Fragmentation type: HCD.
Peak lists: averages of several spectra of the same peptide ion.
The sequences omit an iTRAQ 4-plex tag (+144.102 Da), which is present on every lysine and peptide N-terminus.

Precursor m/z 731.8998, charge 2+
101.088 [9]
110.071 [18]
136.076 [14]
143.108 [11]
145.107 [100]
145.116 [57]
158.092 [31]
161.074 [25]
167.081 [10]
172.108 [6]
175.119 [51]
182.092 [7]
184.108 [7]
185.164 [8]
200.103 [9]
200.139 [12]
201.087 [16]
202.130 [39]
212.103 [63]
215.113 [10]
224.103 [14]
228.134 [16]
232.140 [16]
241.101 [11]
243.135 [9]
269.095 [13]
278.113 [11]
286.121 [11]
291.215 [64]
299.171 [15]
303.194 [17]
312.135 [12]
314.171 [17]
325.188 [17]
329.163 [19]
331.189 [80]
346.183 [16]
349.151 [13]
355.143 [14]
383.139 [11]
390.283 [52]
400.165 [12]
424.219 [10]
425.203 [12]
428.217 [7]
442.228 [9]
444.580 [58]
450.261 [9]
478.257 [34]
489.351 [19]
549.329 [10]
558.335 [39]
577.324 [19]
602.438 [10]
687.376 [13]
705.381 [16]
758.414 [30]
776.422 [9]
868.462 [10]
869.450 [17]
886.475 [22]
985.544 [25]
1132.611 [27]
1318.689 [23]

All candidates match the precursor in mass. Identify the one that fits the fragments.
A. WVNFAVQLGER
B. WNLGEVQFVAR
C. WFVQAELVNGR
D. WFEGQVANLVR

Answer C: WFVQAELVNGR.

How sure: very high
Interpreted peaks: 175.119 y1+, 232.140 y2+, 346.183 y3+, 558.335 y5+, 687.376 y6+, 758.414 y7+, 886.475 y8+, 985.544 y9+, 1132.611 y10+, 331.189 b1+, 478.257 b2+, 577.324 b3+, 705.381 b4+, 776.422 b5+, 158.092 y1-NH3+, 215.113 y2-NH3+, 868.462 y8-H2O+, 869.450 y8-NH3+, 303.194 a1+, 450.261 a2+, 549.329 a3+, 299.171 int. VQA, 314.171 int. AEL, 428.217 int. VQAE, 442.228 int. QAEL, 145.107 whole tag